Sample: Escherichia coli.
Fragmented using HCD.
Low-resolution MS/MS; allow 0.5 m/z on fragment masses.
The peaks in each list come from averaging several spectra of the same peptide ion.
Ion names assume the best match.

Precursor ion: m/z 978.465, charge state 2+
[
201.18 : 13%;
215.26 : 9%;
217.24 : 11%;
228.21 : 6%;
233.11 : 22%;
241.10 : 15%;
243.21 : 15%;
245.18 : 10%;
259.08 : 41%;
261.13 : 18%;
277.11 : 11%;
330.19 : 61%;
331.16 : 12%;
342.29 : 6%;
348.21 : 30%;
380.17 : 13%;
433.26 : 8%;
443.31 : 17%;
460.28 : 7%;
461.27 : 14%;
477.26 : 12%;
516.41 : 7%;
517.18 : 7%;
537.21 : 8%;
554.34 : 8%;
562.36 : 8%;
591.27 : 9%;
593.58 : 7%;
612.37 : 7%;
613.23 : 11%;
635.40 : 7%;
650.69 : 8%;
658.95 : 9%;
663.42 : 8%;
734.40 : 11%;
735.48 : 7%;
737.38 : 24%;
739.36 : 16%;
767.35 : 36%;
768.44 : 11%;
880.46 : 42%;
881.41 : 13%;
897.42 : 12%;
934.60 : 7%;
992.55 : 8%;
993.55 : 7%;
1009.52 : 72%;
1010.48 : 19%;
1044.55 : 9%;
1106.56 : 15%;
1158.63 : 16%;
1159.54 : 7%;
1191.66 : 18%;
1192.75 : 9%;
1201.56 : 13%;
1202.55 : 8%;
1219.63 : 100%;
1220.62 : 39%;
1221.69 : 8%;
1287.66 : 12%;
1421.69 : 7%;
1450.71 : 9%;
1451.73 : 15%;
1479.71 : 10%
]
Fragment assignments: 277.11 is y2, 477.26 is y4, 737.38 is y6, 517.18 is b5, 767.35 is b7, 880.46 is b8, 1009.52 is b9, 1106.56 is b10, 1219.63 is b11, 658.95 is b12 2+, 1479.71 is b13, 259.08 is y2-H2O, 460.28 is y4-NH3, 1421.69 is y12-H2O, 612.37 is b6-H2O, 613.23 is b6-NH3, 992.55 is b9-NH3, 1201.56 is b11-H2O, 739.36 is a7, 1191.66 is a11, 1451.73 is a13, 768.44 is b7 M+1, 881.41 is b8 M+1, 993.55 is b9-NH3 M+1, 1010.48 is b9 M+1, 1220.62 is b11 M+1
Interpretation: DDANTLHIEPLPYSLEE [firm]
Mods: none | Elemental formula: C86H130N20O32 | Protein match: tRNA-modifying protein YgfZ (ygfZ, P0ADE8) | Protein's organism: Escherichia coli | Order taken from the database: D1-T5, L6-H7, S14-L15